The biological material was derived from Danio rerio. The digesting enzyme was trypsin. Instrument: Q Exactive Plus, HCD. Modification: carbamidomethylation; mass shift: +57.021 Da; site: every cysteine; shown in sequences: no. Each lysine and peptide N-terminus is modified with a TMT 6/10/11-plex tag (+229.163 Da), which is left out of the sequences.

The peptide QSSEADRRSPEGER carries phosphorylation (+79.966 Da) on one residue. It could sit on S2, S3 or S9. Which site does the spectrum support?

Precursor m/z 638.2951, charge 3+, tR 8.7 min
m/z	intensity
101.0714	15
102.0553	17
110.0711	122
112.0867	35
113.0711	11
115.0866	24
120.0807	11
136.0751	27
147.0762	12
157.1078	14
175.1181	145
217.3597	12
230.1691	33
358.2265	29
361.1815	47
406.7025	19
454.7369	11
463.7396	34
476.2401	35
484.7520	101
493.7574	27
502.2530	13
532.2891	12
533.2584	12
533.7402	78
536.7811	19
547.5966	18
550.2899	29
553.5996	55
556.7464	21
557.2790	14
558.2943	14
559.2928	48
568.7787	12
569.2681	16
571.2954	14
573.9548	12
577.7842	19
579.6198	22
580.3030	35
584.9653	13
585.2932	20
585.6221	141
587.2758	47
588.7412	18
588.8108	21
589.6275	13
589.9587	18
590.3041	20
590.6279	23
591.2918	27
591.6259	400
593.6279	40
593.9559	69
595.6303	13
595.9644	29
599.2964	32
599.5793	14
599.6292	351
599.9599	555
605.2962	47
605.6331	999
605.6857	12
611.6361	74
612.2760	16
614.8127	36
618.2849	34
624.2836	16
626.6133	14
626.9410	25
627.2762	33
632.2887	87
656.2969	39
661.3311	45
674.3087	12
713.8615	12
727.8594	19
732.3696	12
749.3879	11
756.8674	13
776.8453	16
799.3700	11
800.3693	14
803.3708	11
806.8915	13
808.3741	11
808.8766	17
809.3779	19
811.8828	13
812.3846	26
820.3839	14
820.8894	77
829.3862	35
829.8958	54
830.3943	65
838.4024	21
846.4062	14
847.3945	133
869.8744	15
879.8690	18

QSSEADRRS[Phospho]PEGER, modified at S9. What is seen for y8++ at 533.7402, b4 at 661.3311 and b6 at 847.3945 fits S9 and does not fit S3. Looking at y8++ at 533.7402, b4 at 661.3311 and b6 at 847.3945, the match is with S9, not with S2.

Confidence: secure
Peak identities:
| m/z | ion |
|---|---|
| 605.6331 | precursor-H3PO4+++ |
| 175.1181 | y1 |
| 847.3945 | b6 |
| 484.7520 | y8-H3PO4++ |
| 632.2887 | precursor-H2O+++ |
| 533.7402 | y8++ |
| 820.8894 | b13-H3PO4++ |
| 587.2758 | y5 |
| 361.1815 | y3 |
| 661.3311 | b4 |
| 656.2969 | y6-H3PO4 |
| 614.8127 | b9-H3PO4++ |
| 580.3030 | b8++ |
| 112.0867 | Imm-R-NH3 |
| 829.3862 | b6-H2O |
| 230.1691 | whole tag |
| 358.2265 | b1 |
| 727.8594 | b11-H3PO4++ |
| 406.7025 | y7-H3PO4++ |
| 577.7842 | y10-H3PO4++ |
| 102.0553 | Imm-E |
| 569.2681 | y5-H2O |
| 776.8453 | b11++ |
| 101.0714 | Imm-Q |
| 869.8744 | b13++ |
| 571.2954 | b8-H2O++ |
| 157.1078 | y1-H2O |
| 502.2530 | b7++ |
| 732.3696 | b5 |
| 532.2891 | b3 |